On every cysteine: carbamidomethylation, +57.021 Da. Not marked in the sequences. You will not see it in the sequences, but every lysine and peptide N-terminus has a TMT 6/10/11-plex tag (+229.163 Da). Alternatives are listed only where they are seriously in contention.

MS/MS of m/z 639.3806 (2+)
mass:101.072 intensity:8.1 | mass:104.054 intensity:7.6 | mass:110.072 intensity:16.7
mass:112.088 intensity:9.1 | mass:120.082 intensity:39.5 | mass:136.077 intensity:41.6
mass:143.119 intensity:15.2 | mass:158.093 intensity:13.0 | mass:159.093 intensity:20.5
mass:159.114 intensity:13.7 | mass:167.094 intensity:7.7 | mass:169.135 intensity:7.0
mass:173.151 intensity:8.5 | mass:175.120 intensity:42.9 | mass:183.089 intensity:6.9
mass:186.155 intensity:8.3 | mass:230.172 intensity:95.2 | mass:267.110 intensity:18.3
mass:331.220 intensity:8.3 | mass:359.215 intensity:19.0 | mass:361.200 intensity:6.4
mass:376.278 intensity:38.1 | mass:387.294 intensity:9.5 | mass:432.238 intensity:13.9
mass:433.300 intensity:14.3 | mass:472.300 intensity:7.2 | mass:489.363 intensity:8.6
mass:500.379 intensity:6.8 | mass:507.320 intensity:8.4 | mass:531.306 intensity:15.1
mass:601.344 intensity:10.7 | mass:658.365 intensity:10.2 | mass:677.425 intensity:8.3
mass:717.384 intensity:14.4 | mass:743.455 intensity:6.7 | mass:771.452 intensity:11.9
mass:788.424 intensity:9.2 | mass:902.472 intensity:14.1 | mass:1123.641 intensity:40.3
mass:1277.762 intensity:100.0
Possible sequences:
* ELEGLMK (0.99)
Mods: only the fixed ones
Theoretical neutral mass: 1276.7467 Da
Backbone bonds with an ion: 6 of 6
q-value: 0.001
Protein match: RNA polymerase sigma factor RpoS (rpoS, Q0K953)
Taxon: Cupriavidus necator
Residues the ladder does not order: none
Fragment ions: [(376.278, "y(1)"), (507.320, "y(2)"), (677.425, "y(4)"), (359.215, "b(1)"), (472.300, "b(2)"), (601.344, "b(3)"), (658.365, "b(4)"), (771.452, "b(5)"), (331.220, "a(1)"), (743.455, "a(5)"), (1277.762, "parent"), (104.054, "Imm-M"), (230.172, "intact tag")]

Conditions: This one is from Cupriavidus necator H16. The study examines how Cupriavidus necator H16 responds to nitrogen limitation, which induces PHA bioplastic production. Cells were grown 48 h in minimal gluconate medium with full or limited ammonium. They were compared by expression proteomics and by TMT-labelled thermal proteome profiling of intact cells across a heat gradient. Recorded for this sample: strain: H16; material: cells. Protease for the digest: trypsin. The data come from Q Exactive. The software merged each recognised isotope cluster into one peak at charge 1.